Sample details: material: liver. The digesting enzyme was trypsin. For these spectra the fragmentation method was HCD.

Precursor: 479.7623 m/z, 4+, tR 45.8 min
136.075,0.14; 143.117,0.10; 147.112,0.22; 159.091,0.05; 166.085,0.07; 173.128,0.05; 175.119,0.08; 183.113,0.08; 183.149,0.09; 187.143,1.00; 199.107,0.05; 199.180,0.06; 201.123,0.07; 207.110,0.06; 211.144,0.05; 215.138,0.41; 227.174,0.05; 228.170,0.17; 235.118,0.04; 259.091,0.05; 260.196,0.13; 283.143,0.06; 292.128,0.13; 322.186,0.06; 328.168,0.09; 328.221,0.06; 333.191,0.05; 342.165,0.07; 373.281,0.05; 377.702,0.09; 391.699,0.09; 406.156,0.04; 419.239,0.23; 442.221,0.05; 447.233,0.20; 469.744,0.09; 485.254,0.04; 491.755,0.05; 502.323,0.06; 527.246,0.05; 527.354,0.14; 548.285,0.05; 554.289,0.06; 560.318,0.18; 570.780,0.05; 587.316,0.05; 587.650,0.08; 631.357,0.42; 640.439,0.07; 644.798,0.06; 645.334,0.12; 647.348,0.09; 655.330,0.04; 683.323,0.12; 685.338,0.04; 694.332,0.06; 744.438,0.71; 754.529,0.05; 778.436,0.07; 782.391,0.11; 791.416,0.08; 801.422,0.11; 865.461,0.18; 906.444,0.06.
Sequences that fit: {"[Carbamidomethyl]-VVYRPEHISFEELLK": "75%"}
Ion assignments: imm Y (136.075), y1 (147.112), y3 2+ (187.143), a2 (228.170), y2 (260.196), y3 (373.281), FEE internal (406.156), VYR internal (419.239), b7 2+ (469.744), y4 (502.323), y13 3+ (554.289), y14 3+ (587.316), y14 3+ iso1 (587.650), y6 (778.436), b6 (801.422), y7 (865.461)